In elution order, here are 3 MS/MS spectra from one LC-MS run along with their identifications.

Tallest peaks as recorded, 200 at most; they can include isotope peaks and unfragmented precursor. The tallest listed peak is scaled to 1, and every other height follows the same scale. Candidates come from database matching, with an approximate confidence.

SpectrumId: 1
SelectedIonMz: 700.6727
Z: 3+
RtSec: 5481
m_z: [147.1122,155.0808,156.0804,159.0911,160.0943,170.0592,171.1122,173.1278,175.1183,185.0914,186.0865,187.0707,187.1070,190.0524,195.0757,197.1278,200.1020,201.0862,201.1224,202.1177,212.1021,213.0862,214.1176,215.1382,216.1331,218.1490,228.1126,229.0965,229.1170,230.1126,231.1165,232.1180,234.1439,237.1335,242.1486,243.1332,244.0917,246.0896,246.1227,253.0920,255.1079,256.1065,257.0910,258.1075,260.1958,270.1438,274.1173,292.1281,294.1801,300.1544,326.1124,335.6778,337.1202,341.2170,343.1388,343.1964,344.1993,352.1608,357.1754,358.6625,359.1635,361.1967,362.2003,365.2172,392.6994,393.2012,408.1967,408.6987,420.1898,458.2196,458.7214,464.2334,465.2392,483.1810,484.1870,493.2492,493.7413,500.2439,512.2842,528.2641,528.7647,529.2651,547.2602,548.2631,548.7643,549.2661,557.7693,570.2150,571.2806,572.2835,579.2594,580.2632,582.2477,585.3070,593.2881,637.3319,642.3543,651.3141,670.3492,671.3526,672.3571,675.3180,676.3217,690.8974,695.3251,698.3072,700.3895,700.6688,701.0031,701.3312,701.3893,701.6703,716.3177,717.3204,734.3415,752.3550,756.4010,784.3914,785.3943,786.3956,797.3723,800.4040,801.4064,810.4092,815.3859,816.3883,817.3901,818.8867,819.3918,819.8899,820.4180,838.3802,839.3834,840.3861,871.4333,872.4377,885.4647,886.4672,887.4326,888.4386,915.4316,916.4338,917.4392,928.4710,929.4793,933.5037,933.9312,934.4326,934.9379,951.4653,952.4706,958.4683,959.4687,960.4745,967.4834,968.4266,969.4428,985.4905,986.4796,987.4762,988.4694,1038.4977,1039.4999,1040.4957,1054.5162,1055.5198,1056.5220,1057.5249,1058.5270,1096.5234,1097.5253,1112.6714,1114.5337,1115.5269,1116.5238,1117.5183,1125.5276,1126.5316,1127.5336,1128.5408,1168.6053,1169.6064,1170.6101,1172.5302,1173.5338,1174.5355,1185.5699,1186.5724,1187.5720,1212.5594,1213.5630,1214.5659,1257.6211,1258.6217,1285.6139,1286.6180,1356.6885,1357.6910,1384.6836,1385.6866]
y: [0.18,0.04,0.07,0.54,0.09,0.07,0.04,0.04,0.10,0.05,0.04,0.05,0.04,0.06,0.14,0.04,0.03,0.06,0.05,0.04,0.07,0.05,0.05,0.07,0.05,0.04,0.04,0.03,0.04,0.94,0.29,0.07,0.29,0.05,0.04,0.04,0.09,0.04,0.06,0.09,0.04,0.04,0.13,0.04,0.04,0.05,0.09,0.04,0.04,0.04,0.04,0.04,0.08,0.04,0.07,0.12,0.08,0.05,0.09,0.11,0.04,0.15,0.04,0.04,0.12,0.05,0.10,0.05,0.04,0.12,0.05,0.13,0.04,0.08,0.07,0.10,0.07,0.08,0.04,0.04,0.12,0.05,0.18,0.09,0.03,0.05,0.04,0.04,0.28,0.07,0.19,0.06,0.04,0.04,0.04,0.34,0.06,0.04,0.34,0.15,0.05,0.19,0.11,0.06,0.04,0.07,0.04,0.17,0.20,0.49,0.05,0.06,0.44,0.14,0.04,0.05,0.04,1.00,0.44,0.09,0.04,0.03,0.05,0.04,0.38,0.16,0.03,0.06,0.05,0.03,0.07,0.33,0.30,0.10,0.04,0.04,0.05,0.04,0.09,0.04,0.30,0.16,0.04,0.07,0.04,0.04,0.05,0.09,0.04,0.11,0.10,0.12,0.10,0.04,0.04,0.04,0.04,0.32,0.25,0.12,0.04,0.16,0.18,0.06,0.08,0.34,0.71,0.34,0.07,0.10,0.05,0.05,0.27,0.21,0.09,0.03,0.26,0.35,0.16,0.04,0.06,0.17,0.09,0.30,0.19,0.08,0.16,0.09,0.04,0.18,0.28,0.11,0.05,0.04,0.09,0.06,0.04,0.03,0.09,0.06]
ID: DRVEAVNMAEGIVHDTESK (99%)
Calculated mass: 2098.9953 Da
Stretches of unproven order: D1-E4, T16-E17
Labelled peaks: 784.3914: b7, 701.3312: precursor 3+ 13C2, 716.3177: y6, 785.3943: b7 13C, 815.3859: y7, 670.3492: b6, 985.4905: y9, 1172.5302: b11, 915.4316: b8, 234.1439: y2, 571.2806: b5, 1114.5337: y10, 701.0031: precursor 3+ 13C, 579.2594: y5, 1173.5338: b11 13C, 147.1122: y1, 700.6688: precursor 3+, 816.3883: y7 13C, 1185.5699: y11, 916.4338: b8 13C, 671.3526: b6 13C, 717.3204: y6 13C, 464.2334: y4, 458.2196: b8 2+, 392.6994: b7 2+, 358.6625: y6 2+, 408.1967: y7 2+, 493.2492: y9 2+, 1096.5234: y10-H2O, 253.0920: int(HD), 1285.6139: b12, 934.4326: b17 2+ 13C, 1186.5724: y11 13C, 786.3956: b7 13C2, 1384.6836: b13, 887.4326: a8, 500.2439: b4, 483.1810: int(HDTE), 1174.5355: b11 13C2, 928.4710: y8, 493.7413: b9 2+, 698.3072: y6-H2O, 572.2835: b5 13C, 1286.6180: b12 13C, 642.3543: a6, 1385.6866: b13 13C, 201.0862: int(EA), 701.6703: precursor 3+ 13C3, 580.2632: y5 13C, 818.8867: b15 2+, 1097.5253: y10-H2O 13C, 672.3571: b6 13C2, 187.0707: int(EG), 933.9312: b17 2+, 408.6987: y7 2+ 13C, 201.1224: int(VE-CO), 1257.6211: a12, 393.2012: b7 2+ 13C, 819.3918: b15 2+ 13C, 216.1331: y2-H2O, 214.1176: int(VN), 237.1335: int(VH), 352.1608: int(VHD), 458.7214: b8 2+ 13C, 929.4793: y8 13C, 967.4834: y9-H2O, 335.6778: b6 2+, 300.1544: int(VEA), 255.1079: b2-NH3, 969.4428: b9-NH3, 171.1122: int(AV), 258.1075: int(AEG), 934.9379: b17 2+ 13C2, 756.4010: a7, 1356.6885: a13, 229.1170: int(VE), 465.2392: y4 13C, 593.2881: y11 2+, 1187.5720: y11 13C2, 1258.6217: a12 13C, 917.4392: b8 13C2, 359.1635: y6 2+ 13C, 888.4386: a8 13C, 557.7693: y10 2+, 797.3723: y7-H2O, 246.0896: int(NM), 1357.6910: a13 13C, 819.8899: b15 2+ 13C2, 817.3901: y7 13C2

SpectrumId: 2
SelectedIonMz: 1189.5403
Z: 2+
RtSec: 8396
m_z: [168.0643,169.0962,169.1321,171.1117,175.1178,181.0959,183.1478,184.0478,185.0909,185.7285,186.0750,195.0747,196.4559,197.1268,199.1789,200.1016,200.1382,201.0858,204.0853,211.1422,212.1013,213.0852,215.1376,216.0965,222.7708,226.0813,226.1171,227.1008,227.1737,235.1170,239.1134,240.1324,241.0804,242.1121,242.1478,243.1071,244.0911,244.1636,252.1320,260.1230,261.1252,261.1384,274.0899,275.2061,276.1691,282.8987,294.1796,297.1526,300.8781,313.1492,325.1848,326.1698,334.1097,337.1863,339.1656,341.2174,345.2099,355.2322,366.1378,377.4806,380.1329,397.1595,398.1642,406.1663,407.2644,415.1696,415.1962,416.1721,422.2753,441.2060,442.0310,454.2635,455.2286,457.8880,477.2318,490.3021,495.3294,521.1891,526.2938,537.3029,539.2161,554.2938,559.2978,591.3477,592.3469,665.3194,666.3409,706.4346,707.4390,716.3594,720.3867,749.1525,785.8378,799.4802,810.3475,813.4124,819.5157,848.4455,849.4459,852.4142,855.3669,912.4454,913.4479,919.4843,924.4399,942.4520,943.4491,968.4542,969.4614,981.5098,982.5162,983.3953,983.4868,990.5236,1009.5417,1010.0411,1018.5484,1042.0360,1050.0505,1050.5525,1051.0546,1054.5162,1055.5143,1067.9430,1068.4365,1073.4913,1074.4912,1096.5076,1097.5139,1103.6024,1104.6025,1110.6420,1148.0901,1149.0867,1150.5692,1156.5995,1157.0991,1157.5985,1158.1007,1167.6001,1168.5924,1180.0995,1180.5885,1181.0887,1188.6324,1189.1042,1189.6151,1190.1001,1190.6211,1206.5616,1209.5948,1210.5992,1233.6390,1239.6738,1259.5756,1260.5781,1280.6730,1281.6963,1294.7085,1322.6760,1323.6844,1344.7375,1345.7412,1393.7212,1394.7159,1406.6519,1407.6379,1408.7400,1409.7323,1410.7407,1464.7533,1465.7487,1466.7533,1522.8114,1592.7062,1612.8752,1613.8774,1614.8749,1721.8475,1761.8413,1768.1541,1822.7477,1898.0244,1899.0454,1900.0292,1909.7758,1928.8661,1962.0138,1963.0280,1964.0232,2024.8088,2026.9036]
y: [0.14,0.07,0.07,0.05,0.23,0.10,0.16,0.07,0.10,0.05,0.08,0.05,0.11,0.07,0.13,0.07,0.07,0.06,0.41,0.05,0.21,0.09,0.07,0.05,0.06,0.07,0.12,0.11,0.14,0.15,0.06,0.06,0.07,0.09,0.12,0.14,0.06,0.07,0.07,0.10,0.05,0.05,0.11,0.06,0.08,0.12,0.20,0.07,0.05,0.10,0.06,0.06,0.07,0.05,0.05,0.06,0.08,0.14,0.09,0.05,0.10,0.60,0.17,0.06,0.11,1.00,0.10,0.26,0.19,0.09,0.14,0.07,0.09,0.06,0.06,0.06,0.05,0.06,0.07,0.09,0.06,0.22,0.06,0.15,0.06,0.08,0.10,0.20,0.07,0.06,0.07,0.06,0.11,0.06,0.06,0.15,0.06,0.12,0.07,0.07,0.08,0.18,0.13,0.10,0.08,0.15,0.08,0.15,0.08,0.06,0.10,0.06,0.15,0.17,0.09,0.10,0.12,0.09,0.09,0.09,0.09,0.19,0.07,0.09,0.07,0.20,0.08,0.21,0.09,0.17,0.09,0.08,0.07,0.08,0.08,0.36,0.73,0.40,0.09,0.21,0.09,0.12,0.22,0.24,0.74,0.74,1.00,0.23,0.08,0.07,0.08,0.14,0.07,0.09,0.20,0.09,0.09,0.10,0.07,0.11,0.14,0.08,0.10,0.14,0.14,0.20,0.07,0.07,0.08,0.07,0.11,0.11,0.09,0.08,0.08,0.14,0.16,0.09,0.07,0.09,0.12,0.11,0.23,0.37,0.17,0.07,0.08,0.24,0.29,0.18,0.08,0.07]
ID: ILQNSDDGEFWMEFEDFKK (85%); ILQNSDDGEFWMEFEDKFK (5%)
The peaks leave doubt about the order of one residue pair.
Calculated mass: 2377.0573 Da
Organism: Sparus aurata
Stretches of unproven order: G8-E9
Labelled peaks, taking the likeliest candidate: 1259.5756: y9, 1073.4913: y8, 1406.6519: y10, 422.2753: y3, 942.4520: y7, 813.4124: y6, 355.2322: b3, 227.1737: b2, 199.1789: a2, 1822.7477: y14, 666.3409: y5, 1260.5781: y9 13C, 537.3029: y4, 1067.9430: y17-NH3 2+, 1074.4912: y8 13C, 1592.7062: y12, 924.4399: y7-H2O, 943.4491: y7 13C, 1909.7758: y15, 1068.4365: y17-NH3 2+ 13C, 275.2061: y2
Likely co-fragmented peptide: NYHPNTQIQILAAGAETM[Oxidation]LFK (2+, m/z 1188.61): 294.1796: y2, 407.2644: y3, 415.1696: b3, 855.3669: b7, 912.4454: y8, 968.4542: b8, 983.4868: y9, 1054.5162: y10, 1096.5076: b9, 1167.6001: y11, 1209.5948: b10, 1322.6760: b11, 1393.7212: b12, 1408.7400: y13, 1464.7533: b13, 1721.8475: b16

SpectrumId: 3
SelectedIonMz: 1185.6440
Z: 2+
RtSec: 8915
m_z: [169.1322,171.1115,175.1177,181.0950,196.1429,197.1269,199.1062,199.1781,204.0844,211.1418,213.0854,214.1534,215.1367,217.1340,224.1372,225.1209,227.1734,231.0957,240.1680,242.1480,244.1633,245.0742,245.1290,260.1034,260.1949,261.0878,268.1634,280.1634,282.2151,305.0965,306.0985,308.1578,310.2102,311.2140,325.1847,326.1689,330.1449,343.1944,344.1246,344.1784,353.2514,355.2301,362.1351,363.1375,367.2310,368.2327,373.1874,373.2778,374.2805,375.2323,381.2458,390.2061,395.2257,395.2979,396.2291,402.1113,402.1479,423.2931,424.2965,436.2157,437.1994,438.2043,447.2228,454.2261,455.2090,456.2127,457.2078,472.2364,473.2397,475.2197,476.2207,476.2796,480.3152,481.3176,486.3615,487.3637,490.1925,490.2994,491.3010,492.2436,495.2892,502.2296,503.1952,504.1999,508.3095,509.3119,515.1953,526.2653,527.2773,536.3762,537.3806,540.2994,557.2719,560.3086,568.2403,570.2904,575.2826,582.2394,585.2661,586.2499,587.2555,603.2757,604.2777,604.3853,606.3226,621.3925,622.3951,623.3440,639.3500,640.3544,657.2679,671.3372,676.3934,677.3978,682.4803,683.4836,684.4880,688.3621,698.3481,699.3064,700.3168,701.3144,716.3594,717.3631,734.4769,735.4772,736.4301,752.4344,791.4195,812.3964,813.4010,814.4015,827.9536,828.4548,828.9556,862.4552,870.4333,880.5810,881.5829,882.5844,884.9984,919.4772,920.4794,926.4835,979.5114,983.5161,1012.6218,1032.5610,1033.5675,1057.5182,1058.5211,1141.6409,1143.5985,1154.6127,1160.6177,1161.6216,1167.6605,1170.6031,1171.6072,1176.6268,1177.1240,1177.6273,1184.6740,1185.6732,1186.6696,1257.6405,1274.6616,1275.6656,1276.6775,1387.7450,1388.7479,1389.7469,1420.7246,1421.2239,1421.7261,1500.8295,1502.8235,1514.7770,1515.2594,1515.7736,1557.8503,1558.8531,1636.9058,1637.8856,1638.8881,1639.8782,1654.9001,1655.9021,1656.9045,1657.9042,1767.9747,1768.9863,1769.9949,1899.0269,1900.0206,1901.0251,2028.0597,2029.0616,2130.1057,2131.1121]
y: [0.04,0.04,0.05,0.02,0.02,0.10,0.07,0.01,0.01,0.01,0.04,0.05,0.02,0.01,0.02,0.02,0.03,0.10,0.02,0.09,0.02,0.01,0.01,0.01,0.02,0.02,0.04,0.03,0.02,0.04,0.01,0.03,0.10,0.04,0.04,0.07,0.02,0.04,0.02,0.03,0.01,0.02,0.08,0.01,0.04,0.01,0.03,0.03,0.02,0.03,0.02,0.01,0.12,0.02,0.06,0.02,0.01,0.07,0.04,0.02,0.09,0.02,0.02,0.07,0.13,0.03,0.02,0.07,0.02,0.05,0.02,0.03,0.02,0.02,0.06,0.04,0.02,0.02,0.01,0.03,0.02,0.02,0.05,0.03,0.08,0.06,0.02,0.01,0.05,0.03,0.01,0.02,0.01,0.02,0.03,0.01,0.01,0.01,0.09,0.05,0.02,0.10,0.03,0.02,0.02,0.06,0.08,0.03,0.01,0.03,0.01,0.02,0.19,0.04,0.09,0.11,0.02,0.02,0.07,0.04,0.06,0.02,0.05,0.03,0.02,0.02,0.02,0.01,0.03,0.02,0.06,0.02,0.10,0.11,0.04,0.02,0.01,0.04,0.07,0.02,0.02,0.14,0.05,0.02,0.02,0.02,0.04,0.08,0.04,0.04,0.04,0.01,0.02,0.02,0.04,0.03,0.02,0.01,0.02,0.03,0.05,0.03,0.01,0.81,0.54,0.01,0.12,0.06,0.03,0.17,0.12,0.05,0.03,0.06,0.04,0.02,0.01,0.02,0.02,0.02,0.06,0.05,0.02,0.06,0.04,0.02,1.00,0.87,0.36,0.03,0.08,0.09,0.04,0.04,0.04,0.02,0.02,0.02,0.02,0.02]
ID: QLTEMLPGILNQLGADSLTSLR (99%)
Calculated mass: 2369.2624 Da
Stretches of unproven order: Q1-L2, S17-L18, S20-L21
Labelled peaks: 1654.9001: y16, 1655.9021: y16 13C, 1656.9045: y16 13C2, 676.3934: y6, 1387.7450: y13, 919.4772: y9, 455.2090: b4-NH3, 1274.6616: y12, 1388.7479: y13 13C, 828.4548: y16 2+ 13C, 827.9536: y16 2+, 603.2757: b5, 231.0957: int(TE), 197.1269: int(LT-H2O), 242.1480: b2, 1768.9863: y17 13C, 585.2661: b5-H2O, 1767.9747: y17, 1032.5610: y10, 362.1351: int(TEM), 698.3481: b6-H2O, 472.2364: b4, 454.2261: b4-H2O, 326.1689: b3-NH3, 1275.6656: y12 13C, 1637.8856: y16-NH3, 1557.8503: y15, 920.4794: y9 13C, 175.1177: y1, 586.2499: b5-NH3, 475.2197: int(LTEM), 1558.8531: y15 13C, 716.3594: b6, 1177.1240: precursor-H2O 2+ 13C, 1389.7469: y13 13C2, 214.1534: a2, 1638.8881: y16-NH3 13C, 213.0854: int(TE-H2O), 268.1634: int(LPG), 1899.0269: y18, 1033.5675: y10 13C, 343.1944: b3, 1160.6177: y11, 677.3978: y6 13C, 1900.0206: y18 13C, 1769.9949: y17 13C2, 325.1847: b3-H2O, 828.9556: y16 2+ 13C2, 171.1115: int(GI), 1657.9042: y16 13C3, 1177.6273: precursor-H2O 2+ 13C2, 791.4195: y7, 1176.6268: precursor-H2O 2+, 1161.6216: y11 13C, 476.2796: y4, 623.3440: int(PGILNQ), 604.2777: b5 13C, 344.1784: int(LTE), 227.1734: int(IL), 456.2127: b4-NH3 13C, 375.2323: y3, 717.3631: b6 13C, 1276.6775: y12 13C2, 1500.8295: y14, 688.3621: a6, 381.2458: int(LPGI), 1901.0251: y18 13C2, 225.1209: b2-NH3, 215.1367: int(LT), 1639.8782: y16-NH3 13C2, 344.1246: int(TEM-H2O), 2028.0597: y19, 224.1372: b2-H2O, 862.4552: y8, 495.2892: int(PGILN), 261.0878: int(EM), 1143.5985: y11-NH3, 983.5161: b9, 473.2397: b4 13C, 587.2555: b5-NH3 13C, 2029.0616: y19 13C, 476.2207: int(LTEM) 13C, 199.1781: int(IL-CO), 363.1375: int(TEM) 13C, 870.4333: b8, 211.1418: int(LP), 217.1340: int(ML-CO), 575.2826: a5, 1257.6405: y12-NH3, 245.1290: int(ML)

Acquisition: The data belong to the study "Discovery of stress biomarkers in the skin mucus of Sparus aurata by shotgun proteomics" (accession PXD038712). The sample is from Sparus aurata. Recorded for this sample: material: skin mucus; treatment: hypoxia. Cleavage enzyme: trypsin. Instrument of acquisition: Q Exactive.